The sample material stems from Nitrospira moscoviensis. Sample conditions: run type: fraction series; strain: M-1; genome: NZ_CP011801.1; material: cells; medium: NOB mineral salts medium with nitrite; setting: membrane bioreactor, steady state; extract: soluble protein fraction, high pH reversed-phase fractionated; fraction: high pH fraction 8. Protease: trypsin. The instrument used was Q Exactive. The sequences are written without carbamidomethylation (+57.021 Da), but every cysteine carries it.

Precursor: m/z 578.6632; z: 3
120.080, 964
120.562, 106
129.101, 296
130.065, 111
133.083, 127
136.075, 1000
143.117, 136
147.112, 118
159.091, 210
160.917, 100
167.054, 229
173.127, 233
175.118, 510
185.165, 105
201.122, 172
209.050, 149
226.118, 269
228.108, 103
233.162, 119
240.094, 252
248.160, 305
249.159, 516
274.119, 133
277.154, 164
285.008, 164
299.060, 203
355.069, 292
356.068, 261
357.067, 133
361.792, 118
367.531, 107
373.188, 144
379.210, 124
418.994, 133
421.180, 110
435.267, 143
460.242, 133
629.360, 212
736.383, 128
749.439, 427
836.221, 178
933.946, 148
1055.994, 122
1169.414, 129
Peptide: YLSLPQFLALKPDTK - fairly confident, 90%
PTMs: none
Theoretical neutral mass: 1732.9764 Da
Precursor mass error: -4.9 ppm
Intensity explained: 39%
Taxon: Nitrospira moscoviensis
Observed mass: 1732.968 Da
Ion assignments:
120.080 → immonium F
129.101 → y1-H2O
136.075 → immonium Y
147.112 → y1
248.160 → y2
249.159 → a2
277.154 → b2
373.188 → internal PQF
460.242 → y4
629.360 → y11++